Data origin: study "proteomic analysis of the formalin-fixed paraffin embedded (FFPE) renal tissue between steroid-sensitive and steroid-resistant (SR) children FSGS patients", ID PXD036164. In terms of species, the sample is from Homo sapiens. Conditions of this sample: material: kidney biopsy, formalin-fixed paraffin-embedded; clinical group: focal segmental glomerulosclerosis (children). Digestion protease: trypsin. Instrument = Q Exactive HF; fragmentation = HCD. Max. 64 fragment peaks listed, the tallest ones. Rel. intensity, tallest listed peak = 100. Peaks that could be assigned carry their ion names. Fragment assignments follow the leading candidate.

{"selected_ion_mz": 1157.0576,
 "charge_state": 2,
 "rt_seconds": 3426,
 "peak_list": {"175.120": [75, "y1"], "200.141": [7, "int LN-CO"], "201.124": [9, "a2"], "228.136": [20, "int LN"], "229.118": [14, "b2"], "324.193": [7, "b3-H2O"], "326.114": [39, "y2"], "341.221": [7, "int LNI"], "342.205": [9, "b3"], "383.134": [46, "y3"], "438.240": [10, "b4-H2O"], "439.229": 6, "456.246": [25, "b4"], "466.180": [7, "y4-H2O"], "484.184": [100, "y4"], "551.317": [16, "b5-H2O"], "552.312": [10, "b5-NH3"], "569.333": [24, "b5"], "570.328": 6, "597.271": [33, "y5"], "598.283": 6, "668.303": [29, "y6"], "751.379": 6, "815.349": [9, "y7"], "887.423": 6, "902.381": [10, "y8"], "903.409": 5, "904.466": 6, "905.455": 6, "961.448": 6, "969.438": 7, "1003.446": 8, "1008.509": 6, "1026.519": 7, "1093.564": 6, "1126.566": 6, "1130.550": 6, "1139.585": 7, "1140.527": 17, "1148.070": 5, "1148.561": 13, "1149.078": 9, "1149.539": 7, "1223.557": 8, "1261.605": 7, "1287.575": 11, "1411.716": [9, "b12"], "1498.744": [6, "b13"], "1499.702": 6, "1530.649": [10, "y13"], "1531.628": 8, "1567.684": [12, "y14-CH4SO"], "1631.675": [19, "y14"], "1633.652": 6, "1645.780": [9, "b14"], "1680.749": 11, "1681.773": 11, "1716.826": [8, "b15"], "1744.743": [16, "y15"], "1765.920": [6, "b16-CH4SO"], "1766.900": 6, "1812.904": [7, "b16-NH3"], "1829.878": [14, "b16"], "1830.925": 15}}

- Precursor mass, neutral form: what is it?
  2312.101 Da, found by subtracting 1.00728 from the m/z and multiplying the difference by 2.

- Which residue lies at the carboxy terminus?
  It is arginine (R).

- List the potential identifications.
  EVLNILTNEFHTSM[+15.9949]ALTGC[+47.9847]R
Chance of being right: 0.90